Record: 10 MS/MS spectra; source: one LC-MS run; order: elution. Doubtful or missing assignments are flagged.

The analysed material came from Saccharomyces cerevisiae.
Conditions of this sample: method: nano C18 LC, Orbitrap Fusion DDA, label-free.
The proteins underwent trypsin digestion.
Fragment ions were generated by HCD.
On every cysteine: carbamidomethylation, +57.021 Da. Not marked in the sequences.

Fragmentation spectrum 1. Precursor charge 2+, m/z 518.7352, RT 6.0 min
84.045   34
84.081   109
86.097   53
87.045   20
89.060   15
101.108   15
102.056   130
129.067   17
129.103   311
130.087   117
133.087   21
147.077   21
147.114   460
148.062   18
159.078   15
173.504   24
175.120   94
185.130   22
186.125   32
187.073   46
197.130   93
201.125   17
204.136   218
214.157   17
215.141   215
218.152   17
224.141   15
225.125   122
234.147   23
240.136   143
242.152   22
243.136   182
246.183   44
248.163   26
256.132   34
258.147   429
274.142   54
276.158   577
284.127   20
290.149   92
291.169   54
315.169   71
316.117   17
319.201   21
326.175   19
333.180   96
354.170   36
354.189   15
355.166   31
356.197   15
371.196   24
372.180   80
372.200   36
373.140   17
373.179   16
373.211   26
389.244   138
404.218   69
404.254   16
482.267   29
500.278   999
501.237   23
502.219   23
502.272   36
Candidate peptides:
* SSDNSASSGPK - 0.60
* something unlisted - 0.40
Neutral mass: 1035.456 Da
Peak labels: immonium K-NH3 (84.081), immonium K (101.108), y1-H2O (129.103), y1-NH3 (130.087), a2 (147.077), y1 (147.114), y4-NH3 (371.196)

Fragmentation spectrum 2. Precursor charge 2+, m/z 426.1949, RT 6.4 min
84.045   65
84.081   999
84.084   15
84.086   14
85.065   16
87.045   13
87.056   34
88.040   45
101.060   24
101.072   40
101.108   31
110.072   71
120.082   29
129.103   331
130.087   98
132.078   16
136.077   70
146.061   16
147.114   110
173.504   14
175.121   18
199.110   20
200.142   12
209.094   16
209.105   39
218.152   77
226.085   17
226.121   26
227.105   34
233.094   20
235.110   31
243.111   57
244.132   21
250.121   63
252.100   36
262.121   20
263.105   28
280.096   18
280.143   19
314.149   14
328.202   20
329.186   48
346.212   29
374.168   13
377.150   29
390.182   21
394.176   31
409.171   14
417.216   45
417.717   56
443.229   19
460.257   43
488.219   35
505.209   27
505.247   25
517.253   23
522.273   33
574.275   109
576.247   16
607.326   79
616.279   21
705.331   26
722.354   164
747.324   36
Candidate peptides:
* NYGNNNR - 0.90
Elemental formula: C33H50N14O13
Calculated monoisotopic mass: 850.3682 Da
Neutral mass: 850.375 Da
Stretches of unproven order: N1-Y2
Peak labels: a1 (87.056), immonium Y (136.077), y1 (175.121), a2 (250.121), y4 (517.253), y5 (574.275)

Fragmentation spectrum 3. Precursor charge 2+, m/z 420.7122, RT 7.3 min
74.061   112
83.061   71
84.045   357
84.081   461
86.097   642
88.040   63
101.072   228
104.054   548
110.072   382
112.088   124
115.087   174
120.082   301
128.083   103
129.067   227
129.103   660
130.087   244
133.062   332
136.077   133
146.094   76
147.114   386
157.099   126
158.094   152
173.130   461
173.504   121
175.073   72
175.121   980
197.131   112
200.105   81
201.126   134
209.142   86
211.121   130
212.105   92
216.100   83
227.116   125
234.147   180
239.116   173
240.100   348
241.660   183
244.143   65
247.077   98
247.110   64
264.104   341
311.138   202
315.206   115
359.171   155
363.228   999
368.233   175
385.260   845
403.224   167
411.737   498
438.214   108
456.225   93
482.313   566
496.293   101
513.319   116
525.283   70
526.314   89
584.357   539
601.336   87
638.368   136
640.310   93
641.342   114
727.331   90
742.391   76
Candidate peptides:
* ISQYDSK - 0.85
* something unlisted - 0.15
Elemental formula: C36H57N9O14
Calculated monoisotopic mass: 839.4025 Da
Neutral mass: 839.410 Da
Stretches of unproven order: Q3-D5
Peak labels: immonium Q-NH3 (84.045), immonium K-NH3 (84.081), immonium L/I (86.097), immonium D (88.040), immonium Q (101.072), y1-H2O (129.103), y1-NH3 (130.087), immonium Y (136.077), y1 (147.114), a2 (173.130), b2 (201.126), y2 (234.147), y6 (727.331)

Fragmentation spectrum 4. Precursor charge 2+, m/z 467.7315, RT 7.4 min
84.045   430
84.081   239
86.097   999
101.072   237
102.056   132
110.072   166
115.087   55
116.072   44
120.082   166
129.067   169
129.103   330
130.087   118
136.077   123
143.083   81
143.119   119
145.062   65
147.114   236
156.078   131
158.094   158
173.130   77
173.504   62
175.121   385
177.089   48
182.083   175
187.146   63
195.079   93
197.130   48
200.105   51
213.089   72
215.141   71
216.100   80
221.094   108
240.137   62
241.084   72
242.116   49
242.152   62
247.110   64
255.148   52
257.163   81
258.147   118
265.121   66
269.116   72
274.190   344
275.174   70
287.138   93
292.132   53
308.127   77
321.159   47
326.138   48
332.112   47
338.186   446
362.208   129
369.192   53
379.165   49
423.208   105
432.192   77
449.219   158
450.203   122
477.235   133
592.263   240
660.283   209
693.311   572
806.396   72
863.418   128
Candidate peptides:
* AGLTDDSQK - 0.99
Elemental formula: C37H63N11O17
Calculated monoisotopic mass: 933.4403 Da
Neutral mass: 933.448 Da
Stretches of unproven order: none
Peak labels: immonium Q-NH3 (84.045), immonium K-NH3 (84.081), immonium L/I (86.097), a2 (101.072), b2 (129.067), y1-H2O (129.103), y1-NH3 (130.087), y1 (147.114), b3 (242.152), y2-H2O (257.163), y2-NH3 (258.147), y2 (275.174), int. TDD (332.112), y3 (362.208), y8-H2O(2+) (423.208), y4 (477.235), y5 (592.263), b7 (660.283), y6 (693.311), y7 (806.396), y8 (863.418)

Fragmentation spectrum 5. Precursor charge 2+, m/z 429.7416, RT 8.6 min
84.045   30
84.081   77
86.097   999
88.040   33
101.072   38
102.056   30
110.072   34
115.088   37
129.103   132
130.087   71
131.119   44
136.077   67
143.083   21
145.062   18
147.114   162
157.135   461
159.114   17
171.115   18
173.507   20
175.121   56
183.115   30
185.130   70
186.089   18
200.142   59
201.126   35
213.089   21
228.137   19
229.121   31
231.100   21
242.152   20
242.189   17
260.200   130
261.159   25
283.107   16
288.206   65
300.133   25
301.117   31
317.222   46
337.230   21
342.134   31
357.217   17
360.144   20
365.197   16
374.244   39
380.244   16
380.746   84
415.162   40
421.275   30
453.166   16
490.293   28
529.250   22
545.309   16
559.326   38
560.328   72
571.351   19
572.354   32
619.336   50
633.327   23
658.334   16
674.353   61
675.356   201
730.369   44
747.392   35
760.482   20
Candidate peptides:
* KESPEIR - 0.45
* something unlisted - 0.55
Neutral mass: 857.469 Da
Peak labels: immonium E-H2O (84.045), immonium K-NH3 (84.081), immonium L/I (86.097), immonium E (102.056), y1 (175.121), y2 (288.206), y6 (730.369)

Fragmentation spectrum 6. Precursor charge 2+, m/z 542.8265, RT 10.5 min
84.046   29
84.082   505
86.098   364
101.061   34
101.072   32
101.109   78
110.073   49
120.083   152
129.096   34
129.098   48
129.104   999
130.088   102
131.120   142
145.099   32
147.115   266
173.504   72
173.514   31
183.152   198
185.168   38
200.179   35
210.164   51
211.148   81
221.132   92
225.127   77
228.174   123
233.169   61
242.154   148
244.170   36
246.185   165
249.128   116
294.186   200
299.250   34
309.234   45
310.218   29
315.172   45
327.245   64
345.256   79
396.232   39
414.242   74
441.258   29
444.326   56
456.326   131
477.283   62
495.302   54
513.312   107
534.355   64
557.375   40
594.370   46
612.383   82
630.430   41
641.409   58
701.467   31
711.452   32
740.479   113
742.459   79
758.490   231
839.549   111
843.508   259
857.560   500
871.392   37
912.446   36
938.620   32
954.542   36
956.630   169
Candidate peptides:
* LQTGQTPIVK - 0.99
Elemental formula: C48H85N13O15
Calculated monoisotopic mass: 1083.6288 Da
Neutral mass: 1083.638 Da
Stretches of unproven order: L1-Q2, G4-Q5, P7-I8
Peak labels: immonium Q-NH3 (84.046), immonium K-NH3 (84.082), immonium L/I (86.098), immonium Q (101.072), immonium K (101.109), y1-H2O (129.104), y1-NH3 (130.088), y1 (147.115), b2-NH3 (225.127), y2-H2O (228.174), b2 (242.154), y2 (246.185), int. PIV (310.218), y4 (456.326), y9-H2O(2+) (477.283), y5 (557.375), y7 (742.459), y8 (843.508), y9-NH3 (954.542)

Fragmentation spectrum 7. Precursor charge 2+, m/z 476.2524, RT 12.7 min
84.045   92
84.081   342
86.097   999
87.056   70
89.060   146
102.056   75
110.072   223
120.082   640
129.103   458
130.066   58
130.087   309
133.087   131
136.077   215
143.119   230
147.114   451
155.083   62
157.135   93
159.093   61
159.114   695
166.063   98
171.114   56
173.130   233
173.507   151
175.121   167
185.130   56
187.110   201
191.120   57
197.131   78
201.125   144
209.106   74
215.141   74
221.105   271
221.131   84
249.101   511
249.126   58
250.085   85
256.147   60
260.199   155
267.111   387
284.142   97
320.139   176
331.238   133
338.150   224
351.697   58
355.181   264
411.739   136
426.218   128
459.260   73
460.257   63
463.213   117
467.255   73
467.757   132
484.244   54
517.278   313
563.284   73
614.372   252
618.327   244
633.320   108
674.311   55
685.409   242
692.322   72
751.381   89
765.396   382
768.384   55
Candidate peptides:
* SIAYNLDR - 0.75
* something unlisted - 0.25
Neutral mass: 950.490 Da
Peak labels: immonium L/I (86.097), immonium N (87.056), immonium Y (136.077), a2 (173.130), y1 (175.121), b2 (201.125), y4 (517.278), y6 (751.381)

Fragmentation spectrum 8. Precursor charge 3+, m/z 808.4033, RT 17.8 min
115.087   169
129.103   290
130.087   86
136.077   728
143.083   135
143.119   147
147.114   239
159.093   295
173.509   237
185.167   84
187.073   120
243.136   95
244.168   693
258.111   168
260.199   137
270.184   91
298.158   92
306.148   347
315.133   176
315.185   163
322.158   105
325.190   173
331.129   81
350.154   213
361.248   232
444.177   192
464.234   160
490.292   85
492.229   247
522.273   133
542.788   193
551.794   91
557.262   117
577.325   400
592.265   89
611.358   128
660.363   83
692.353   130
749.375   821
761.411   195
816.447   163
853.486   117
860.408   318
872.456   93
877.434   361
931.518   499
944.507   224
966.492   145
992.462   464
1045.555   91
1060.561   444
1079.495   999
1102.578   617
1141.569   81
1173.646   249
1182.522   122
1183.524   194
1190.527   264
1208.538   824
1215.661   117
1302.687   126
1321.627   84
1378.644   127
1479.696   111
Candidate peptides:
* AAYWKPVQTGIESDQGDSETLK - 0.99
Elemental formula: C106H163N27O38
Calculated monoisotopic mass: 2422.1652 Da
Neutral mass: 2422.188 Da
Stretches of unproven order: K5-V7
Peak labels: a2 (115.087), y1-H2O (129.103), y1-NH3 (130.087), immonium Y (136.077), b2 (143.083), y1 (147.114), immonium W (159.093), int. IE (243.136), y2 (260.199), b3 (306.148), int. WK (315.185), int. YW-CO (322.158), int. PVQ (325.190), int. SDQ (331.129), int. YW (350.154), y3 (361.248), a4 (464.234), y4 (490.292), b4 (492.229), b10-H2O(2+) (542.788), b10(2+) (551.794), y5 (577.325), y6 (692.353), y7 (749.375), b7 (816.447), y8-NH3 (860.408), y8 (877.434), b8 (944.507), y18(2+) (966.492), y9 (992.462), b9 (1045.555), y10 (1079.495), b10 (1102.578), y11-H2O (1190.527), y11 (1208.538), b11 (1215.661), y12 (1321.627), y13 (1378.644), y14 (1479.696)

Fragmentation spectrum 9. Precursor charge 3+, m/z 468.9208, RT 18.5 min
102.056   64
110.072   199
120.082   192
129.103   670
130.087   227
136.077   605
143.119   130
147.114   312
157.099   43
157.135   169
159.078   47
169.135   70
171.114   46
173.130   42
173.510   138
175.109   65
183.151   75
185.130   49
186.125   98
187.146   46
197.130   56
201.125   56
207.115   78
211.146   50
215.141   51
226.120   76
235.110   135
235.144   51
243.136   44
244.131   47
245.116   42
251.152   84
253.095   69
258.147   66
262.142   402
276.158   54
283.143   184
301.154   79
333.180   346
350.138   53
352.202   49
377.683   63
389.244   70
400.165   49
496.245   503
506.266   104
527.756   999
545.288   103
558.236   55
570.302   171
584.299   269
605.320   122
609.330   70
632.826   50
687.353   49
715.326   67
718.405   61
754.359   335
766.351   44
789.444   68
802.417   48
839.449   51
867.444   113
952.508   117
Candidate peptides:
* TTLHYALSELEK - 0.99
Elemental formula: C63H101N15O21
Calculated monoisotopic mass: 1403.7296 Da
Neutral mass: 1403.741 Da
Stretches of unproven order: T1-L3, S8-E9
Peak labels: immonium E (102.056), immonium H (110.072), y1-H2O (129.103), y1-NH3 (130.087), immonium Y (136.077), y1 (147.114), a2 (175.109), y2-H2O (258.147), y2 (276.158), int. TLH (352.202), y3 (389.244), y9(2+) (545.288), y5 (605.320), b6 (687.353), y6 (718.405), y7 (789.444), y8 (952.508)
Probably co-isolated: DGKPVSAFHDIPLYADK (4+, m/z 469.00): y2 (262.142), b3 (301.154), y3 (333.180), y4 (496.245), y5 (609.330), b8 (802.417)

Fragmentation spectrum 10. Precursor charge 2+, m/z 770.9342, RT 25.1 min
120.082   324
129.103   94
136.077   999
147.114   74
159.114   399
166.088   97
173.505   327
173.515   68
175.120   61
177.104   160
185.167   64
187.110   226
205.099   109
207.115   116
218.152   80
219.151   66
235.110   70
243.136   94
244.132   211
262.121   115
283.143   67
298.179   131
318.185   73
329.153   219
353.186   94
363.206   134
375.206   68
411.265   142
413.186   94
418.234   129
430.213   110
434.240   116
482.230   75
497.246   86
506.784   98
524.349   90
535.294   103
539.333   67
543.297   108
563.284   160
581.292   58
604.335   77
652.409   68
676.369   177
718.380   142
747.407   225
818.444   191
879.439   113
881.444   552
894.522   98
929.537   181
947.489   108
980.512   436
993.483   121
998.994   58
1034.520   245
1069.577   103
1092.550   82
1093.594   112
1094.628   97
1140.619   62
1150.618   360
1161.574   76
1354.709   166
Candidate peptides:
* GFLESLIQLHQQK - 0.90
Elemental formula: C70H113N19O20
Calculated monoisotopic mass: 1539.8409 Da
Neutral mass: 1539.854 Da
Stretches of unproven order: G1-F2, E4-L6, I7-Q12
Peak labels: immonium F (120.082), y1-H2O (129.103), y1 (147.114), a2 (177.104), b2 (205.099), b3 (318.185), y7 (894.522)